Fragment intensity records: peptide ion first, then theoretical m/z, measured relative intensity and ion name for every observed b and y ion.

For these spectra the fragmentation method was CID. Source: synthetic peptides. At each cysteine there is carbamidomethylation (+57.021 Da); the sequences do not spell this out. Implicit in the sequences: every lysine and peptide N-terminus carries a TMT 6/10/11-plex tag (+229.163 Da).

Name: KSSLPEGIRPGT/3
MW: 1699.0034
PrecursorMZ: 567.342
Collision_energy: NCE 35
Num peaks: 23
274.140 9 y3
294.218 9 b1²⁺
337.734 9 b2²⁺
381.250 97 b3²⁺
413.725 18 y8²⁺
430.241 3 y4
437.792 100 b4²⁺
470.267 3 y9²⁺
486.318 15 b5²⁺
550.839 48 b6²⁺
557.299 12 y11²⁺
579.350 36 b7²⁺
587.428 6 b1
600.346 39 y6
635.892 18 b8²⁺
713.943 6 b9²⁺
729.389 9 y7
761.492 6 b3
762.469 3 b10²⁺
826.442 79 y8
874.576 18 b4
939.526 6 y9
1113.590 6 y11

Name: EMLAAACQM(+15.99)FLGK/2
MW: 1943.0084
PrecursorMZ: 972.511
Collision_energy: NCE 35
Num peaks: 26
359.213 29 b1
376.276 33 y1
433.297 58 y2
490.253 55 b2
546.381 32 y3
564.791 3 y7²⁺
603.337 72 b3
674.374 96 b4
693.450 36 y4
727.888 2 y11²⁺
745.412 100 b5
793.409 6 y12²⁺
816.449 88 b6
840.485 19 y5
976.479 8 b7
1104.538 26 b8
1128.574 48 y7
1199.611 62 y8
1251.573 15 b9
1270.649 55 y9
1341.686 48 y10
1398.642 17 b10
1454.770 15 y11
1511.726 34 b11
1568.747 22 b12
1585.810 19 y12

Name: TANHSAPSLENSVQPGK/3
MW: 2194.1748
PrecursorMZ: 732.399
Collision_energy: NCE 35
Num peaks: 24
376.276 4 y1
406.217 1 b6²⁺
433.297 4 y2
530.350 64 y3
554.801 2 b9²⁺
619.322 10 b10²⁺
653.357 3 b4
658.409 17 y4
676.344 11 b11²⁺
692.885 11 y11²⁺
719.860 12 b12²⁺
740.389 2 b5
757.477 6 y5
769.394 15 b13²⁺
811.426 17 b6
833.423 100 b14²⁺
844.509 3 y6
881.950 1 b15²⁺
910.460 1 b16²⁺
958.552 4 y7
1087.594 2 y8
1108.595 1 b9
1237.637 1 b10
1537.781 1 b13

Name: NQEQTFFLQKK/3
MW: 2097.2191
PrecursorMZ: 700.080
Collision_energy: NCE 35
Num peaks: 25
344.213 23 b1
367.270 7 y2²⁺
376.276 44 y1
431.300 19 y3²⁺
472.272 24 b2
487.842 25 y4²⁺
561.376 22 y5²⁺
601.314 42 b3
634.910 28 y6²⁺
685.434 43 y7²⁺
729.373 23 b4
733.534 37 y2
749.463 52 y8²⁺
813.985 100 y9²⁺
830.421 28 b5
861.592 68 y3
878.014 40 y10²⁺
974.676 32 y4
977.489 34 b6
1121.745 18 y5
1124.557 25 b7
1237.641 12 b8
1268.813 7 y6
1365.700 10 b9
1369.861 5 y7

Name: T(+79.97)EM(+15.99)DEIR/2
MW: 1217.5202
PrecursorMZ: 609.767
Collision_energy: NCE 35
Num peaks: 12
175.119 5 y1
288.203 100 y2
411.184 20 b1
417.246 71 y3
532.273 12 y4
540.227 14 b2
679.308 15 y5
687.262 8 b3
802.289 49 b4
808.351 31 y6
931.332 61 b5
1044.416 15 b6